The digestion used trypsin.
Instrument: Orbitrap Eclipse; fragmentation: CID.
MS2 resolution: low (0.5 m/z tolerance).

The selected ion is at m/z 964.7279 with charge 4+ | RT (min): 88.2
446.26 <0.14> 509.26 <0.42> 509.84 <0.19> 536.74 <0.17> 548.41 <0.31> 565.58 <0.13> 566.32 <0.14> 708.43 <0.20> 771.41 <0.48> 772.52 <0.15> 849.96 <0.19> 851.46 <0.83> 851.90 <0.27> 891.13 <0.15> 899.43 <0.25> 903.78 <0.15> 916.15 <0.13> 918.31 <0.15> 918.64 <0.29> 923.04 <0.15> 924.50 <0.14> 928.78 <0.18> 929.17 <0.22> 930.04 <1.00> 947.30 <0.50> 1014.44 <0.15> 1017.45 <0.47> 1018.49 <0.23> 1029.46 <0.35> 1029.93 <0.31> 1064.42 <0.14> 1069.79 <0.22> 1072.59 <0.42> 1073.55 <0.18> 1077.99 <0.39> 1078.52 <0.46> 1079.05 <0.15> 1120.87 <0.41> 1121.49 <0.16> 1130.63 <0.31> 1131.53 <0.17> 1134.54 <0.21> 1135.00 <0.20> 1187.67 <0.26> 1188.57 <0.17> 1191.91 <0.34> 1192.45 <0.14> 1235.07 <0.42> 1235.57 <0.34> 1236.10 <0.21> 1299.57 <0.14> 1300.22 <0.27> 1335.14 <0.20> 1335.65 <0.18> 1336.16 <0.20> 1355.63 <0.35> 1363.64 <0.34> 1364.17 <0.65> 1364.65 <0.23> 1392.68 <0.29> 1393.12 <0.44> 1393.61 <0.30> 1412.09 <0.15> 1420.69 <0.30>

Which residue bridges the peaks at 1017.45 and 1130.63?
A difference of 113.18 is observed; it matches leucine or isoleucine (L/I), residue mass 113.08.

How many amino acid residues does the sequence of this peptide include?
It contains 33 residues.

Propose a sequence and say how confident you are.
[TMTpro]-ADC[Carbamidomethyl]GPIVIGAESNIQDNC[Carbamidomethyl]TLHVDPGFPITVGER
Confidence: near certain, 99%
Other possibilities: none in contention

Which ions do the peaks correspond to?
ion	m/z
b4+	708.43
y7+	771.41
y7+ isotope	772.52
y16++	899.43
b6+ or y8+	918.31
y26+++	947.30
y18++	1014.44
b7+	1017.45
b7+ isotope	1018.49
b17++	1029.93
y10+	1072.59
y10+ isotope	1073.55
y19++	1077.99
b8+	1130.63
b8+ isotope	1131.53
y20++	1134.54
y11+ or b9+	1187.67
y21++	1191.91
y22++	1235.07
y23++	1299.57
y24++ or b22++	1335.14
y25++	1363.64
b23++	1393.12

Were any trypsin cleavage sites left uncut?
Missed sites: 0.

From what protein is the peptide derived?
Carbonic anhydrase, family 3 (KY5_1017, A0A291Q3H2), residues 49 to 81.

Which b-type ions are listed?
b4, b7, b8, b17 and b23.

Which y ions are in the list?
y7, y10, y16, y18, y19, y20, y21, y22, y23, y25 and y26.